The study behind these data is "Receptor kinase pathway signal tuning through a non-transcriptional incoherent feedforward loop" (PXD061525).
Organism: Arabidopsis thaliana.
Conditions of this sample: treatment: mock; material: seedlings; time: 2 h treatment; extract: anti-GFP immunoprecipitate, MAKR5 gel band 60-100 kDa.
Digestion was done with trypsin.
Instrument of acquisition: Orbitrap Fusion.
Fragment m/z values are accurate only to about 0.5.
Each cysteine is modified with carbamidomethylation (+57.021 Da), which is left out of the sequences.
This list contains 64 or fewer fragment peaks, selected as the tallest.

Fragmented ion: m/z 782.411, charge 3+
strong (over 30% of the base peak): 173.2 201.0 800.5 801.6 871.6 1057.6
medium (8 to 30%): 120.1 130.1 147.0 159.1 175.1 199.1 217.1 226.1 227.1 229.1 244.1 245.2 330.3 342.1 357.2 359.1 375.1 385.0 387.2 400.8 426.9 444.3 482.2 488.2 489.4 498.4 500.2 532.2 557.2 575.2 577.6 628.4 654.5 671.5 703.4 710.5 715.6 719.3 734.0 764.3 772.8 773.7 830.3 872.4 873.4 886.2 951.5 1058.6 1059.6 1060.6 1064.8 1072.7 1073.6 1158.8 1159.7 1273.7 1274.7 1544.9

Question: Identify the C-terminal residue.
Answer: R (arginine).

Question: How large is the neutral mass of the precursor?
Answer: A neutral mass of 2344.211 Da follows from (m/z − 1.00728) × 3.

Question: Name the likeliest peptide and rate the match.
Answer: SIENMLIDGVDTWAPTLSVKR, high, 99%

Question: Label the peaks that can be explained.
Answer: 159.1 = Imm-W; 173.2 = a2; 175.1 = y1; 201.0 = b2; 330.3 = b3; 387.2 = y10+++; 400.8 = y7++; 444.3 = b4; 557.2 = b5-H2O; 575.2 = b5; 703.4 = y6; 715.6 = y13++; 772.8 = y14++; 800.5 = y7; 871.6 = y8; 872.4 = y8 isotope; 886.2 = y16++; 951.5 = y17++; 1057.6 = y9; 1058.6 = y9 isotope; 1072.7 = b10; 1158.8 = y10; 1159.7 = y10 isotope; 1273.7 = y11; 1274.7 = y11 isotope; 1544.9 = y14

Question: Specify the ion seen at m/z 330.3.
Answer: The peak at m/z 330.3 comes from b3, that is, the first 3 residues (SIE), charge 1+.

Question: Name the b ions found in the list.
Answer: b2, b3, b4, b5 and b10.

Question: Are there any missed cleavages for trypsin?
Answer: Uncut after K20; total 1.

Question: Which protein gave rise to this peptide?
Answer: Arginine--tRNA ligase, chloroplastic/mitochondrial (EMB1027, O23247), residues 162 to 182; it is shared, with other genes numbering 3.